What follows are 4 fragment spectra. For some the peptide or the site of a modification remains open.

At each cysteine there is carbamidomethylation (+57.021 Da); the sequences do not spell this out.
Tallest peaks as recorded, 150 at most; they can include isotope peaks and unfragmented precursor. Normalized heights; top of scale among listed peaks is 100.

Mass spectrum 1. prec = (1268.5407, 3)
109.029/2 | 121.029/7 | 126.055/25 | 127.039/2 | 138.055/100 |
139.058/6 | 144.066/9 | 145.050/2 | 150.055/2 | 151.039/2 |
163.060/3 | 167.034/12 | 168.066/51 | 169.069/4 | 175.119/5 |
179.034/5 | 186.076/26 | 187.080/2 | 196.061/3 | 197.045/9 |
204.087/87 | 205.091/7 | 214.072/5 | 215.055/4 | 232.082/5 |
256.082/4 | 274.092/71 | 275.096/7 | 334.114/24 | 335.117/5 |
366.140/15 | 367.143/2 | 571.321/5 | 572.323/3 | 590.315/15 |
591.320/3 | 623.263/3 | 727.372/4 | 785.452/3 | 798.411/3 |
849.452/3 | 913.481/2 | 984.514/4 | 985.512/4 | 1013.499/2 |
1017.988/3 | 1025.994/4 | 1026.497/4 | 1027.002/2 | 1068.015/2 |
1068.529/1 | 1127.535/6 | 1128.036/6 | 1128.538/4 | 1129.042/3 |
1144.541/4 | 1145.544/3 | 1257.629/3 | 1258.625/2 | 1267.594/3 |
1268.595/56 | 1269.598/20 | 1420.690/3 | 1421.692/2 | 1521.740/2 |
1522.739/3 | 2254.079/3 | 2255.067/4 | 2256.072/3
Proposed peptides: {"SSLNQTYICSVAHPASSTK, glycosylated (about 1753 Da of glycan, composition uncertain)": "90%"}
Observed mass: 3802.600 Da
Labelled peaks:
ion	m/z
HexNAc fragment oxonium	138.055
HexNAc fragment oxonium isotope	139.058
HexNAc fragment oxonium	144.066
HexNAc-2H2O oxonium	168.066
HexNAc-2H2O oxonium isotope	169.069
HexNAc-H2O oxonium	186.076
HexNAc-H2O oxonium isotope	187.080
HexNAc oxonium	204.087
HexNAc oxonium isotope	205.091
HexHexNAc oxonium	366.140
HexHexNAc oxonium isotope	367.143
y6	590.315
y6 isotope	591.320
y7	727.372
y8	798.411
y10	984.514
y10 isotope	985.512
Y0++	1025.994
Y0++ isotope	1026.497
Y0++ 2nd isotope	1027.002
y11	1144.541
y11 isotope	1145.544
y12	1257.629
y12 isotope	1258.625
y13	1420.690
y13 isotope	1421.692
y14	1521.740
y14 isotope	1522.739
Y1	2254.079
Y1 isotope	2255.067
Y1 2nd isotope	2256.072

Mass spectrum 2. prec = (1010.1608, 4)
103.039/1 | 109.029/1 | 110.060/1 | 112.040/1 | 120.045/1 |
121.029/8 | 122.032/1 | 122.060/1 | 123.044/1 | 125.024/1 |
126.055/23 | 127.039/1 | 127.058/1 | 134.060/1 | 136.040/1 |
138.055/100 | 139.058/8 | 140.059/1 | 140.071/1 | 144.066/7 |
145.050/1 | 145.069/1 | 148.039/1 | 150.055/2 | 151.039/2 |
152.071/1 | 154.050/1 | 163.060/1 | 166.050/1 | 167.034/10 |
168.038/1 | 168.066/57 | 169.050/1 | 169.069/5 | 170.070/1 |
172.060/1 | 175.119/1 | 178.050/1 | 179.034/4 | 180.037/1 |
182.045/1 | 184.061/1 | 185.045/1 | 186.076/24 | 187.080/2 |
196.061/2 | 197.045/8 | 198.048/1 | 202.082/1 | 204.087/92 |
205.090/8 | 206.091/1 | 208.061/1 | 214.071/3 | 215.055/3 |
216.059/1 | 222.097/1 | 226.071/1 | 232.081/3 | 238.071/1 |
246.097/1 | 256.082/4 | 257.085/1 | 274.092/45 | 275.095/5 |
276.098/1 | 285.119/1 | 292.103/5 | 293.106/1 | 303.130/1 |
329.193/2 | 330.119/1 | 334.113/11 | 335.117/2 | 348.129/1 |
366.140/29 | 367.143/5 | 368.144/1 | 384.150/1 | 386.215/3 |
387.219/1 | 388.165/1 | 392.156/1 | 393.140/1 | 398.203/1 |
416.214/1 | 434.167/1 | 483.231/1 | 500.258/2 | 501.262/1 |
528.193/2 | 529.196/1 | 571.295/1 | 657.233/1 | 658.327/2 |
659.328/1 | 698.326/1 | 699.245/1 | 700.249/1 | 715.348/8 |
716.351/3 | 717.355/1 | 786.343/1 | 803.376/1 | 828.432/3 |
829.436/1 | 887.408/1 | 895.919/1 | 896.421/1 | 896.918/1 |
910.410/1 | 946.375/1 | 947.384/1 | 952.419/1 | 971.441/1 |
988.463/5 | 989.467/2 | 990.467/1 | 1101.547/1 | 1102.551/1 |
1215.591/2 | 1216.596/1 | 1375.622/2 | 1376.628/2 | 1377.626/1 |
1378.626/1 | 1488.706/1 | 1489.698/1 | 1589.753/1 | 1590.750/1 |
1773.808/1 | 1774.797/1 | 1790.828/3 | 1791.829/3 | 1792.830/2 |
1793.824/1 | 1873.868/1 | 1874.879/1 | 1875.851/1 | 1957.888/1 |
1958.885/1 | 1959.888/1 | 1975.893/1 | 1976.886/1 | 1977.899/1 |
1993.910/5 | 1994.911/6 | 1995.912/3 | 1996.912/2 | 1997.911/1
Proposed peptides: no confident match
Observed mass: 4036.614 Da

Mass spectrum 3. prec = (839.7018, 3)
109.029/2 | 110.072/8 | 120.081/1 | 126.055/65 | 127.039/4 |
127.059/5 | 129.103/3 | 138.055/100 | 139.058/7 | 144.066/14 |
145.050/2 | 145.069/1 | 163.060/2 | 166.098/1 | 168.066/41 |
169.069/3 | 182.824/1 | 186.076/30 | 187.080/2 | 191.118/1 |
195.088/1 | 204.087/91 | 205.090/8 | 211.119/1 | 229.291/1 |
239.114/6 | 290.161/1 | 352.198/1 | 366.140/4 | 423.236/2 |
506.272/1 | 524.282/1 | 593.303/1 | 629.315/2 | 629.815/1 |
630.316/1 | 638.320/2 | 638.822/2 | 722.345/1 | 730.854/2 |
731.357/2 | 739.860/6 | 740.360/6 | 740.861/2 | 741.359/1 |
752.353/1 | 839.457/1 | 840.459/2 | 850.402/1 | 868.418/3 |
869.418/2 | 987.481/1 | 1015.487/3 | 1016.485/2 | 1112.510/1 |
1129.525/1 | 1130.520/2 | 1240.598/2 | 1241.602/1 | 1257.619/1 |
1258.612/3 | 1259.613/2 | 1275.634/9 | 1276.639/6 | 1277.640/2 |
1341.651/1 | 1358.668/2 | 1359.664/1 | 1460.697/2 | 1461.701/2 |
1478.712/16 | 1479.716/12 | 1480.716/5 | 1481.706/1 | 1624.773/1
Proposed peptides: {"HTLATSEQFNK, glycosylated (about 1241 Da of glycan, composition uncertain)": "90%"}
Observed mass: 2516.084 Da
Labelled peaks:
ion	m/z
imm H	110.072
y1-H2O	129.103
HexNAc fragment oxonium	138.055
HexNAc fragment oxonium isotope	139.058
HexNAc fragment oxonium	144.066
HexNAc fragment oxonium isotope	145.069
HexNAc-2H2O oxonium	168.066
HexNAc-2H2O oxonium isotope	169.069
HexNAc-H2O oxonium	186.076
HexNAc-H2O oxonium isotope	187.080
HexNAc oxonium	204.087
HexNAc oxonium isotope	205.090
a2	211.119
b2	239.114
HexHexNAc oxonium	366.140
b4	423.236
b5-H2O	506.272
Y0++	638.320
Y0++ isotope	638.822
b7-H2O	722.345
Y1++	739.860
b7	740.360
b7 isotope	741.359
b8-H2O	850.402
b8	868.418
b8 isotope	869.418
b9	1015.487
b9 isotope	1016.485
b10	1129.525
Y0	1275.634
Y0 isotope	1276.639
Y0 2nd isotope	1277.640
Y1	1478.712
Y1 isotope	1479.716
Y1 2nd isotope	1480.716

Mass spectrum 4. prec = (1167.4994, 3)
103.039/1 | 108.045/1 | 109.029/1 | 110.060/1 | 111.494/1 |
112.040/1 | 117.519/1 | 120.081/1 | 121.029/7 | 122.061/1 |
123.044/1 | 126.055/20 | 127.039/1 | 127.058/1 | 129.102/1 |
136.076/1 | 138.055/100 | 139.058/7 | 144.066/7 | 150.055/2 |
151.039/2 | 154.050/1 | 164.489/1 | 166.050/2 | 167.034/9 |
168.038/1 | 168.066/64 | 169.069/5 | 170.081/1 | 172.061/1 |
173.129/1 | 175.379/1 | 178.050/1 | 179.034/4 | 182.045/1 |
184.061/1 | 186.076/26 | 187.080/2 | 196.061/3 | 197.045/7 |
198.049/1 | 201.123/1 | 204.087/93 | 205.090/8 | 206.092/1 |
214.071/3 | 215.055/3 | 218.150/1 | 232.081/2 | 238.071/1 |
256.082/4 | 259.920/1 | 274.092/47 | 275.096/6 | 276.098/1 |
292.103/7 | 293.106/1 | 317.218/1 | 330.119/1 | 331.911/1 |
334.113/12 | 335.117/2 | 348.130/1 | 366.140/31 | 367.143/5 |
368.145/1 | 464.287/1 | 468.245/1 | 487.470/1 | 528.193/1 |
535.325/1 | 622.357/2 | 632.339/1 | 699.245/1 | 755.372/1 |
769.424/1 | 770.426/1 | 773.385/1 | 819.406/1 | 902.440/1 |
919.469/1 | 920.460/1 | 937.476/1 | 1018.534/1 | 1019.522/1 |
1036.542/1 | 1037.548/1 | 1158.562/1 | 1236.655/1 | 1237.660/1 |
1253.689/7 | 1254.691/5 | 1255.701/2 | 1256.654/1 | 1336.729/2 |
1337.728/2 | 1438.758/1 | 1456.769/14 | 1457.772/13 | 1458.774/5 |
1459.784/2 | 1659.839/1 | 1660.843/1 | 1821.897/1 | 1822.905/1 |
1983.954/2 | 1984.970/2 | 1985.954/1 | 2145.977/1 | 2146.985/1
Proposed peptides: {"TVLGN[+2245.7990]FSAFVAK picked at isotope +1": "90%"}
Modifications: an N-glycan of composition HexNAc5Hex4NeuAc2 on N5
Observed mass: 3499.476 Da (M+1 peak)
Labelled peaks:
ion	m/z
y1-H2O	129.102
HexNAc fragment oxonium	138.055
HexNAc fragment oxonium isotope	139.058
HexNAc fragment oxonium	144.066
HexNAc-2H2O oxonium	168.066
HexNAc-2H2O oxonium isotope	169.069
a2	173.129
HexNAc-H2O oxonium	186.076
HexNAc-H2O oxonium isotope	187.080
b2	201.123
HexNAc oxonium	204.087
HexNAc oxonium isotope	205.090
HexNAc oxonium 2nd isotope	206.092
NeuAc-H2O oxonium	274.092
NeuAc-H2O oxonium isotope	275.096
NeuAc-H2O oxonium 2nd isotope	276.098
NeuAc oxonium	292.103
NeuAc oxonium isotope	293.106
HexHexNAc oxonium	366.140
HexHexNAc oxonium isotope	367.143
HexHexNAc oxonium 2nd isotope	368.145
y4	464.287
y6	622.357
b6	632.339
b9-H2O	919.469
b9-NH3	920.460
b9	937.476
Y0	1253.689
Y0 isotope	1254.691
Y0 2nd isotope	1255.701
Y1	1456.769
Y1 isotope	1457.772
Y1 2nd isotope	1458.774
Y1 3rd isotope	1459.784
Y2	1659.839
Y2 isotope	1660.843
Y3	1821.897
Y3 isotope	1822.905
Y4	1983.954
Y4 isotope	1984.970

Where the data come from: Derived from Equus caballus. Proteins were digested with trypsin. The peptides were measured on Q Exactive.